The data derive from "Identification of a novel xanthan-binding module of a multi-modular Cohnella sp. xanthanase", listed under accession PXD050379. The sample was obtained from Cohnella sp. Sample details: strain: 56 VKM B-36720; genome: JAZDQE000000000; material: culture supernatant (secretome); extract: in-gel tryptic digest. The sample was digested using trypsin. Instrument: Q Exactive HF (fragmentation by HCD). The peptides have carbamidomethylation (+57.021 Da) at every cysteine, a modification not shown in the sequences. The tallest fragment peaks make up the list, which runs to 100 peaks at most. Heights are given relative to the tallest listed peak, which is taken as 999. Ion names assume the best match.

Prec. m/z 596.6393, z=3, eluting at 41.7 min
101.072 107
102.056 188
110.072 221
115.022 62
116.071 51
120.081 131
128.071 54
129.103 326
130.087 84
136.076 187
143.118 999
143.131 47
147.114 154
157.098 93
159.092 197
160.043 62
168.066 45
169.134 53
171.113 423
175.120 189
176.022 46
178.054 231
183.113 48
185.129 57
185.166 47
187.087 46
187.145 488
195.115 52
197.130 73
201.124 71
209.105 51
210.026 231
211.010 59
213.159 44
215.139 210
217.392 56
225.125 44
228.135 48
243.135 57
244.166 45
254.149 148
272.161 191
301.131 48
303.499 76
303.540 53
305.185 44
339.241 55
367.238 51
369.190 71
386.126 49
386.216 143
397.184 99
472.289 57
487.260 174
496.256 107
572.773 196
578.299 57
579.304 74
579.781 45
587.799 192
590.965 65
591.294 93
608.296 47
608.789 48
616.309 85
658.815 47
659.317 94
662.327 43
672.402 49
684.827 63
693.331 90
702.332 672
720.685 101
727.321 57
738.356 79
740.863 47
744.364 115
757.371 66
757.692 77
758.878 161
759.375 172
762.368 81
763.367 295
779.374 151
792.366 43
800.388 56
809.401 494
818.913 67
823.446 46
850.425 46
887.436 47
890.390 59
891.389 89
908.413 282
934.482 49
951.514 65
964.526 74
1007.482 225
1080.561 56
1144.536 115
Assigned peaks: {"y(1) +R": 175.120, "y(3) +PN": 386.216, "y(4) +T": 487.260, "y(5) +E": 616.309, "y(6) +Y": 779.374, "y(7) +E": 908.413, "y(8) +V": 1007.482, "y(9) +H": 1144.536, "y(9)^2": 572.773, "y(10)^2 +A": 608.296, "y(11)^2 +T": 658.815, "y(12)^2 +S": 702.332, "y(13)^2 +I": 758.878, "y(14)^2 +T": 809.401, "b(2) +GI": 171.113, "b(3) +T": 272.161, "y(3)-17": 369.190, "y(7)-17": 891.389, "y(12)-18^2": 693.331, "y(14)-18^2": 800.388, "b(3)-18": 254.149, "b(4)-18": 367.238, "a(2)": 143.118, "a(3)": 244.166, "parent-17^3": 590.965, "int. IS-18": 183.113, "int. IT-28": 187.145, "int. IT-18": 197.130, "int. IS": 201.124, "int. AH": 209.105, "int. IT": 215.139, "int. STAH": 397.184, "immonium E": 102.056, "immonium H": 110.072, "immonium Y": 136.076, "parent-17^3 iso1": 591.294, "y(13)^2 iso1": 759.375}
Sequence: GITISTAHVEYETPNR (confident, 99%)
Mods: none
Precursor error: +6.2 ppm
Matched intensity: 58%
Backbone bonds with an ion: 13 of 15